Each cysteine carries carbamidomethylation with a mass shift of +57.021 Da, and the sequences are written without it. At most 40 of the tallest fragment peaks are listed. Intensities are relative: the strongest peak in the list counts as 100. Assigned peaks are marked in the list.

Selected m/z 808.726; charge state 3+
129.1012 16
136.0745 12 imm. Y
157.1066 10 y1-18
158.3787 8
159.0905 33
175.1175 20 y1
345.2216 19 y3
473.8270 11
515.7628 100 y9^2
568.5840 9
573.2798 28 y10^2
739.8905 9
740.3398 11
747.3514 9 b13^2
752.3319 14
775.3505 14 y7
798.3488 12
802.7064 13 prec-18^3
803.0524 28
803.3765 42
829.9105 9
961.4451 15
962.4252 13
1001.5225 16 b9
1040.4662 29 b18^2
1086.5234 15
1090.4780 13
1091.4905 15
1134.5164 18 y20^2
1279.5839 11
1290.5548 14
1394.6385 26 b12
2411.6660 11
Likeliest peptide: RPPGFAFVEYDDVRDAEDAVR
Match confidence: highly likely
Monoisotopic mass: 2423.1506 Da | Matched intensity: 50% | Backbone bonds with an ion: 8 of 20 | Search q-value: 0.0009 | Protein match: Probable splicing factor, arginine/serine-rich 6 (rsp-6, Q18409)

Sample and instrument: Sample from Caenorhabditis elegans. Recorded for this sample: material: embryos; treatment: heat stress (26 °C); extract: GFP-Trap immunoprecipitation. Peptides were produced with trypsin as the protease. The spectra come from Orbitrap Exploris 480, and fragmentation was by HCD.